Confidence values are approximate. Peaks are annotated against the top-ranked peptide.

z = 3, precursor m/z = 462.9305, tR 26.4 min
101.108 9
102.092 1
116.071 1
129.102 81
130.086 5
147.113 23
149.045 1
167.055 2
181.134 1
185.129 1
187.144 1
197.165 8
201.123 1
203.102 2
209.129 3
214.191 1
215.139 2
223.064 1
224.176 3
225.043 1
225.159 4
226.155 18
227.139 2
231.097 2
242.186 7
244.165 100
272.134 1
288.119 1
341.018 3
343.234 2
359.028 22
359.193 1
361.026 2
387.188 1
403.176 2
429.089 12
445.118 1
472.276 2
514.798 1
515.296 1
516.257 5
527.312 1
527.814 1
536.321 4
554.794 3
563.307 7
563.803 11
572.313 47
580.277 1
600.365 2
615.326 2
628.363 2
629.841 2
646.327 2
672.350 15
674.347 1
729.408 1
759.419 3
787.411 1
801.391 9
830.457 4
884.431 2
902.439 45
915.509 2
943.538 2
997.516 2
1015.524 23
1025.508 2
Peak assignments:
y1: 147.113
y2: 244.165
y3: 359.193
y4: 515.296
y5: 646.327
y6: 759.419
y8: 915.509
y11++: 629.841
b2: 242.186
b3: 343.234
b4: 472.276
b6: 628.363
b9++: 514.798
b10++: 572.313
y1-H2O: 129.102
y1-NH3: 130.086
y2-H2O: 226.155
y2-NH3: 227.139
b2-H2O: 224.176
b2-NH3: 225.159
b10-H2O++: 563.307
b10-NH3++: 563.803
a1: 101.108
a2: 214.191
internal LT-CO: 187.144
internal TE-CO: 203.102
internal LT: 215.139
internal TE: 231.097
internal RD: 272.134
internal TEG: 288.119
internal TEGV: 387.188
internal MRD: 403.176
internal LMRD: 516.257
Possible peptides: {"KLTEGVLMRDPK": "99%"}
Mods: none
Formula: C60H107N17O18S
Theoretical neutral mass: 1385.7701 Da
Precursor mass error: -0.3 ppm
Matched intensity: 66%
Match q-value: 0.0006
Source protein: E3 ubiquitin-protein ligase RNF31 (RNF31, Q96EP0)
Location: 784-795
Order not fixed by the main ion series: G5-V6

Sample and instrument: In terms of species, the sample is from Homo sapiens. Recorded for this sample: strain: HEK293T; material: cells; extract: GST-linear TUBE pulldown, in-gel tryptic digest. For digestion, trypsin was used. These are HCD spectra acquired on Q Exactive.